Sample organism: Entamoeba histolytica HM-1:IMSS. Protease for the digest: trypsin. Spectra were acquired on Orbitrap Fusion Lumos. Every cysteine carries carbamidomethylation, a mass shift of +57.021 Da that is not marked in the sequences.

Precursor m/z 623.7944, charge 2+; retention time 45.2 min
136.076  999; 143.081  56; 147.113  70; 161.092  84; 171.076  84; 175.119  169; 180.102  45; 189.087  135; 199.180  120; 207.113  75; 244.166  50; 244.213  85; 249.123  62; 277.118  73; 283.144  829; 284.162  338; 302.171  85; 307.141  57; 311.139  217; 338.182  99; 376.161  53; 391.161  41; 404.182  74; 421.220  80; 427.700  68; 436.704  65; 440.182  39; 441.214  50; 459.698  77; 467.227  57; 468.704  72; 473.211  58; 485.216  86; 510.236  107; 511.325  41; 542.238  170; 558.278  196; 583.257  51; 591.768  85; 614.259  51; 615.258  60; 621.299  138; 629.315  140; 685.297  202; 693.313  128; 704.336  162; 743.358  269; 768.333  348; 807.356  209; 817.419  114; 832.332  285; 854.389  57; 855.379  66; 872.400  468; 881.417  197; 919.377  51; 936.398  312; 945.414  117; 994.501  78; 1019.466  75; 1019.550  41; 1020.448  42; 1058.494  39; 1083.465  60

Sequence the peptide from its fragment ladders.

A neutral mass of 1245.574 Da follows from the precursor at m/z 623.7944 with charge 2+.

Reading the y ions from the C-terminus, with water plus a proton (19.018) as the start:
y1 175.119: +156.101 = R
y3 467.227: +292.108 = a mass that would fit E + Y
y4 614.259: +147.032 = M(+15.99)
y5 685.297: +71.038 = A
y6 832.332: +147.035 = M(+15.99)
y7 945.414: +113.082 = L/I
y8 1058.494: +113.080 = L/I
From the last y ion up to MH+: 188.09 = a mass that would fit S + T

b ladder, read from the N-terminal end, beginning with a proton (1.007):
b2 189.087: +188.080 = a mass that would fit G + M, or S + T
b3 302.171: +113.084 = L/I

These steps get as far as <188.080>LLM(ox)AM(ox)<292.108>R, leaving the gaps open. L is written for L/I.

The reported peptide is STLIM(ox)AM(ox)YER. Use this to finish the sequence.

ST weighs 188.080, for the gap of 188.080.
YE weighs 292.106, for the gap of 292.108.
The whole peptide comes to 1245.573 Da, against 1245.574 measured.

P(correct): 99%
Fragment ions: 175.119 y1; 467.227 y3; 614.259 y4; 685.297 y5; 832.332 y6; 945.414 y7; 473.211 y7++; 1058.494 y8; 189.087 b2; 302.171 b3; 621.299 y5-CH4SO; 768.333 y6-CH4SO; 881.417 y7-CH4SO; 441.214 y7-CH4SO++; 994.501 y8-CH4SO; 171.076 b2-H2O; 284.162 b3-H2O; 161.092 a2; 136.076 imm. Y